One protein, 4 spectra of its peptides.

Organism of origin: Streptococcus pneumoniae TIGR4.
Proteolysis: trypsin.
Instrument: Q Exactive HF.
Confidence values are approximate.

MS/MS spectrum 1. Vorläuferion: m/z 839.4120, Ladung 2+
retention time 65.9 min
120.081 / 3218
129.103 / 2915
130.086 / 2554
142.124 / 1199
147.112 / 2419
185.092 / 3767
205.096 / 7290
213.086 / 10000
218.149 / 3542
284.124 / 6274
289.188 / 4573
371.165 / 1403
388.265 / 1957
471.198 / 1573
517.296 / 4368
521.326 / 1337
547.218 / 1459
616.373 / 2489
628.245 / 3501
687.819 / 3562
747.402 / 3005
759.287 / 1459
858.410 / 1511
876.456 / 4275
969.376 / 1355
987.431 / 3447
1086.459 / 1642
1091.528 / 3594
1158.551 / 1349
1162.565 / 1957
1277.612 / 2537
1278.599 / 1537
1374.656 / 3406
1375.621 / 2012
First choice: FGVPDASQEMVEVAAK (prob. 99%)
Fragment assignments:
y1	147.112
y2	218.149
y3	289.188
y5	517.296
y6	616.373
y7	747.402
y8	876.456
y10	1091.528
y11	1162.565
y12	1277.612
y13	1374.656
y13^2	687.819
b2	205.096
y1-H2O	129.103
y1-NH3	130.086
int(PD-CO)	185.092
int(PD)	213.086
int(PDA)	284.124
imm F	120.081

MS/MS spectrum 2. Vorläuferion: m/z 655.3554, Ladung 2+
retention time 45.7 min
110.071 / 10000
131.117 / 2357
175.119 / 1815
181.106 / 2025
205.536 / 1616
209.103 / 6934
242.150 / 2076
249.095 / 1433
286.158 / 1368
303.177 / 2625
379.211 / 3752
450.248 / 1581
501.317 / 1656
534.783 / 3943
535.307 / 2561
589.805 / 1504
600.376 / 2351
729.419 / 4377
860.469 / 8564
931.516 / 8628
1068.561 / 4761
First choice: IQHAMEVVVAGR (prob. 99%)
Fragment assignments:
y1	175.119
y3	303.177
y5	501.317
y6	600.376
y7	729.419
y8	860.469
y9	931.516
y10	1068.561
y10^2	534.783
b2	242.150
b3	379.211
b4	450.248
y11-H2O^2	589.805
int(HA-CO)	181.106
int(HA)	209.103
imm H	110.071

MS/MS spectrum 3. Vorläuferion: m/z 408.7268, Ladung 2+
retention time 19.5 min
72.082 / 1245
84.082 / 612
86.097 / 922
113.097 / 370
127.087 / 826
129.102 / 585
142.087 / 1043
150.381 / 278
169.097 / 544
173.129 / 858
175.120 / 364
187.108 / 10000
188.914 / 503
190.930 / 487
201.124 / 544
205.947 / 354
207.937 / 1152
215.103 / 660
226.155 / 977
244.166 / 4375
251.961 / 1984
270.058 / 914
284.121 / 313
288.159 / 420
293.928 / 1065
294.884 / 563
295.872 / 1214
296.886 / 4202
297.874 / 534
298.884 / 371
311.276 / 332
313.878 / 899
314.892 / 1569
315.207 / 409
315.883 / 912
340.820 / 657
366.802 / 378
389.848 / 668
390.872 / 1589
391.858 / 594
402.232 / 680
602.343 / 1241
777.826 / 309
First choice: DVSISAPK (prob. 99%)
Fragment assignments:
y2	244.166
y3	315.207
y4	402.232
y6	602.343
b2	215.103
y1-H2O	129.102
y2-H2O	226.155
b3-H2O	284.121
a2	187.108
int(AP)	169.097
int(SI-CO)	173.129
int(SI)	201.124
imm V	72.082
imm K-NH3	84.082
imm L/I	86.097

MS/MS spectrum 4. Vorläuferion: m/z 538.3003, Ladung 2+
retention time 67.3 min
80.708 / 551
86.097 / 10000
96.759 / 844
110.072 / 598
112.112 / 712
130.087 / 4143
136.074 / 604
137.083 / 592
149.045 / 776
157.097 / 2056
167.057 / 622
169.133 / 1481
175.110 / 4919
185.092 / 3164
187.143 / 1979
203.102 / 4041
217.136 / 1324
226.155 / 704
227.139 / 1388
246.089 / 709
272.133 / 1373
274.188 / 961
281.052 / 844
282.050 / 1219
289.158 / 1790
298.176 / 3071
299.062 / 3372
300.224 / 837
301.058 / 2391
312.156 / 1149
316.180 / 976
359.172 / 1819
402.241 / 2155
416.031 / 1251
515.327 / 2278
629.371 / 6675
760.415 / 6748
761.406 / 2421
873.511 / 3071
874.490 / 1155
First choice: TTIMNLINR (prob. 99%)
Fragment assignments:
y2	289.158
y3	402.241
y4	515.327
y5	629.371
y6	760.415
y7	873.511
b2	203.102
b3	316.180
y2-NH3	272.133
b2-H2O	185.092
b3-H2O	298.176
a2	175.110
int(MN)	246.089
int(IMN)	359.172
imm L/I	86.097

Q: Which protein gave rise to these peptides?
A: ABC transporter, ATP-binding/permease protein (SP_2073, A0A0H2US37).

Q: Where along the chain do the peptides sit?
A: DVSISAPK (367-374), TTIMNLINR (389-397), FGVPDASQEMVEVAAK (445-460), IQHAMEVVVAGR (524-535).

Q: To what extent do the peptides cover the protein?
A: 8% coverage, from 45 of 588 residues.